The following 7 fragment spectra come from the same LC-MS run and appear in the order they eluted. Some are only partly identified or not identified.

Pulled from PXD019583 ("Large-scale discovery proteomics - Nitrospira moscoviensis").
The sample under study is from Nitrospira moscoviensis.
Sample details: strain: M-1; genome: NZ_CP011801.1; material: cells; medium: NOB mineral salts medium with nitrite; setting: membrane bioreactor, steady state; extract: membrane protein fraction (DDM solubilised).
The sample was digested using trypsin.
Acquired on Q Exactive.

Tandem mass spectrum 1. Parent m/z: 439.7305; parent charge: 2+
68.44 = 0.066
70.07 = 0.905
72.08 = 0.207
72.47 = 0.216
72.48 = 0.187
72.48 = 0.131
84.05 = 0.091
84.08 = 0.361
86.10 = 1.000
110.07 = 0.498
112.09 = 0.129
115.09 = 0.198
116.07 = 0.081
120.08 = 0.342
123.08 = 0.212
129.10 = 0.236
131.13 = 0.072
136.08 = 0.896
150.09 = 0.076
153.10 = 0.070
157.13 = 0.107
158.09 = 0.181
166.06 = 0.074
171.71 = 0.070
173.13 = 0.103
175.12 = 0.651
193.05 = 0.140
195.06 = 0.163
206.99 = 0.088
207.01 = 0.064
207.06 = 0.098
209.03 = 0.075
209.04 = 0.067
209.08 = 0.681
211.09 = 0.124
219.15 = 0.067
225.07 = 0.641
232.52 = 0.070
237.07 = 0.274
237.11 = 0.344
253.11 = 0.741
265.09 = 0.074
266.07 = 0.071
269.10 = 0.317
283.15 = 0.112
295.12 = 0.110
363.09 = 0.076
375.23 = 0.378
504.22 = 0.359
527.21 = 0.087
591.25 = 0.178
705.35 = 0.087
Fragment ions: -
Best candidate: unassigned

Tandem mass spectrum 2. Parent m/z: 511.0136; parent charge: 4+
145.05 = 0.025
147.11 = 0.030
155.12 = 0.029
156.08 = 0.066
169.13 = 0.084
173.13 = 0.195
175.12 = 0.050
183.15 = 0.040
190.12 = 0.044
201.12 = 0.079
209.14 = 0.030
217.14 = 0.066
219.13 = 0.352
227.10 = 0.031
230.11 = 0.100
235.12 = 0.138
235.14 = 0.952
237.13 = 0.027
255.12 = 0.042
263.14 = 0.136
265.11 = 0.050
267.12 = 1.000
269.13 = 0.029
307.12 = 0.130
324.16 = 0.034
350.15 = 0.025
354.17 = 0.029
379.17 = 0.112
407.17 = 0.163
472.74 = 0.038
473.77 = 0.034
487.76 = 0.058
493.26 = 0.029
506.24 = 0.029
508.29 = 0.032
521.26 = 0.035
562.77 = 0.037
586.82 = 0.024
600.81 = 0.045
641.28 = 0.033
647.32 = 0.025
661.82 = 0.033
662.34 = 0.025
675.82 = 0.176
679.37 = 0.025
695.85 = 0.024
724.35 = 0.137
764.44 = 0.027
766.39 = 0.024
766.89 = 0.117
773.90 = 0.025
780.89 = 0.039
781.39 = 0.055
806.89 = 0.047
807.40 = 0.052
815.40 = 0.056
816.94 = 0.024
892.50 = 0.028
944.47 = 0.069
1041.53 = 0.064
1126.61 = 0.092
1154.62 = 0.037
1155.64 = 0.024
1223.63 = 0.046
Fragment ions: -
Best candidate: no reliable match

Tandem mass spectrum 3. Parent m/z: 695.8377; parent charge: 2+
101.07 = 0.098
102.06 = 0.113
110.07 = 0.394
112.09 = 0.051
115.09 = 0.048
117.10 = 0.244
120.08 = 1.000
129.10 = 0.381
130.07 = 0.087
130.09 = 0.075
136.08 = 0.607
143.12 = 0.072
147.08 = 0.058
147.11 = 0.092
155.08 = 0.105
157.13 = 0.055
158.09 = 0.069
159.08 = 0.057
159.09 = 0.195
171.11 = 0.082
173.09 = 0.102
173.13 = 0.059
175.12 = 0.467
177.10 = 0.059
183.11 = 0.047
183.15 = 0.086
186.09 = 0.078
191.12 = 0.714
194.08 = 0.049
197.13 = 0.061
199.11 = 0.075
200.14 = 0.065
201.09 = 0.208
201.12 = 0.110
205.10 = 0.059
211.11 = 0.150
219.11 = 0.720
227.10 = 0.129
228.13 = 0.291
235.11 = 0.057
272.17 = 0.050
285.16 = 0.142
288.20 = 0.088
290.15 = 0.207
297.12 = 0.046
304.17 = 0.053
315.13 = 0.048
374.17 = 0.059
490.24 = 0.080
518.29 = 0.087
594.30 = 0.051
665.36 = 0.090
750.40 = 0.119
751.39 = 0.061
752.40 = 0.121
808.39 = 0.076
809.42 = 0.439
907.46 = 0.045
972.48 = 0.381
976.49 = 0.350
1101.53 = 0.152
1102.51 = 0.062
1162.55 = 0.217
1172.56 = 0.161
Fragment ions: -
Best candidate: no confident match
Several fragments fit a peptide of similar m/z: VQGEPEFLWER, charge 2, m/z 695.35; its peaks: y(1) 175.12, b(2) 228.13, b(3) 285.16, y(3) 490.24, y(5) 750.40, y(7) 976.49, y(9) 1162.55

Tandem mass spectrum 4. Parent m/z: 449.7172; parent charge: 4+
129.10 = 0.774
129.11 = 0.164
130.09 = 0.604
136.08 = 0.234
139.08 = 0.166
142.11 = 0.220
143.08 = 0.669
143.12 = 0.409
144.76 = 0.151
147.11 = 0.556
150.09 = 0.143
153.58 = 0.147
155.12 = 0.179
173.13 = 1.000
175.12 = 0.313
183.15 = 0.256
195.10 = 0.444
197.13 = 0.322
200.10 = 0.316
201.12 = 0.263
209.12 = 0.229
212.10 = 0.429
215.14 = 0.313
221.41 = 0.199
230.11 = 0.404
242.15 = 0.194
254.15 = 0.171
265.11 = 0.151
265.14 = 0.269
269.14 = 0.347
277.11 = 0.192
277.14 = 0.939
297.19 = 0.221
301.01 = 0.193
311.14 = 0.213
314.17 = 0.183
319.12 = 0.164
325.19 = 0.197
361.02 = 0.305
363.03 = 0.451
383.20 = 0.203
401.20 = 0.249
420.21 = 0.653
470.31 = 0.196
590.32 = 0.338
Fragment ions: -
Best candidate: unassigned

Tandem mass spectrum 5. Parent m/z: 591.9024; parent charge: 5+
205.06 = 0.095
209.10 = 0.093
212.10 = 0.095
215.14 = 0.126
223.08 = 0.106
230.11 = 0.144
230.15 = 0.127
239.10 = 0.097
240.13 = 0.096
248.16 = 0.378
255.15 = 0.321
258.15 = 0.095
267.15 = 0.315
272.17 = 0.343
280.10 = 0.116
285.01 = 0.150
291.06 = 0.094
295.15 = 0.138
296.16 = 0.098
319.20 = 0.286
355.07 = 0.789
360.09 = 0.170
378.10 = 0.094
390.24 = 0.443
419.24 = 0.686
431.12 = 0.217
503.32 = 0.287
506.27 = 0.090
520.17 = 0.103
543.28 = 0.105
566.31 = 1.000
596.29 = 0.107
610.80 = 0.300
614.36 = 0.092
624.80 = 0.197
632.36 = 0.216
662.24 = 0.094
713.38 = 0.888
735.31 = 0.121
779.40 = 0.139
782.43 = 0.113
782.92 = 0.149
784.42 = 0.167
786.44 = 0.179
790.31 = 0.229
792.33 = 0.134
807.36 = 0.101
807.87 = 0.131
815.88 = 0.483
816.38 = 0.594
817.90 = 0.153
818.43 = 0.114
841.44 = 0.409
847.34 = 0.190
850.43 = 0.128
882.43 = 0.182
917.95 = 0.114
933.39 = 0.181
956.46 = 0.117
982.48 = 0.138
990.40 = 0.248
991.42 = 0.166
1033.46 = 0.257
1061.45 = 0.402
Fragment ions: -
Best candidate: no confident match

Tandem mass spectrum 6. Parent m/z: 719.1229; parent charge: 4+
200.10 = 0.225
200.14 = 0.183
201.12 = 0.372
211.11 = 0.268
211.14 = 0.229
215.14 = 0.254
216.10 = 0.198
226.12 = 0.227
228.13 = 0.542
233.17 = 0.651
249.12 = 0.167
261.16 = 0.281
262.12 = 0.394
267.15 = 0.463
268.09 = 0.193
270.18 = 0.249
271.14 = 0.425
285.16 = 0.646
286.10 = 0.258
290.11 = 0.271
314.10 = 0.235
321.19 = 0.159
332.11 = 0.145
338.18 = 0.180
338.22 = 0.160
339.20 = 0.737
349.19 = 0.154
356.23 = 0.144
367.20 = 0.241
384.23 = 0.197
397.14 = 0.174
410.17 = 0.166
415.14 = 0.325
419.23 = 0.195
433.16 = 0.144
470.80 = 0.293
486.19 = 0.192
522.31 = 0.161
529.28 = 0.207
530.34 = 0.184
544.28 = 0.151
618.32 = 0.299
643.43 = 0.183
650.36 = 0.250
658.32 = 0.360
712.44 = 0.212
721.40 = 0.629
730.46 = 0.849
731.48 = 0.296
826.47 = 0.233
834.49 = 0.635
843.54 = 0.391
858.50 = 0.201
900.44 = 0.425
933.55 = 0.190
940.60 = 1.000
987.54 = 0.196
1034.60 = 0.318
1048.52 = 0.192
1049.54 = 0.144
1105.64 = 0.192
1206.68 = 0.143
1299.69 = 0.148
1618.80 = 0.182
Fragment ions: -
Best candidate: no reliable match

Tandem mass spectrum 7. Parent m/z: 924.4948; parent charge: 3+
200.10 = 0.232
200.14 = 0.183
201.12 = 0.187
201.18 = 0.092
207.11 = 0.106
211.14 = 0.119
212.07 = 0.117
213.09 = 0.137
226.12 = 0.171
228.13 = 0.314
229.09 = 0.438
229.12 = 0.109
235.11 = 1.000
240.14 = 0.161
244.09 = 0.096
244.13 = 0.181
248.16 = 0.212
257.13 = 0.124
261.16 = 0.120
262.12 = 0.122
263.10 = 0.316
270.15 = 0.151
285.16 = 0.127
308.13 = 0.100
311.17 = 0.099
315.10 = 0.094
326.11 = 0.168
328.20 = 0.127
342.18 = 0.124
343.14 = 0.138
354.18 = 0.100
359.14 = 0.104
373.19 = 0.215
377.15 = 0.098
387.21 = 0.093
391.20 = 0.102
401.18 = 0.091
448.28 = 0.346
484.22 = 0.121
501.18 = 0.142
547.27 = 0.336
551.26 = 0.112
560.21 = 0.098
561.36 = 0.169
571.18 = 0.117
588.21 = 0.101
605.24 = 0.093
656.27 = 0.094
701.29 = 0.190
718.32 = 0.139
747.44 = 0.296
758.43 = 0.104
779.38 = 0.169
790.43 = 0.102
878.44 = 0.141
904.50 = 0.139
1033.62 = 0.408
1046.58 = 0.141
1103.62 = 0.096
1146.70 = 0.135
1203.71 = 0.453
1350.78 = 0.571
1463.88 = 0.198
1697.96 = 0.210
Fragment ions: -
Best candidate: not identified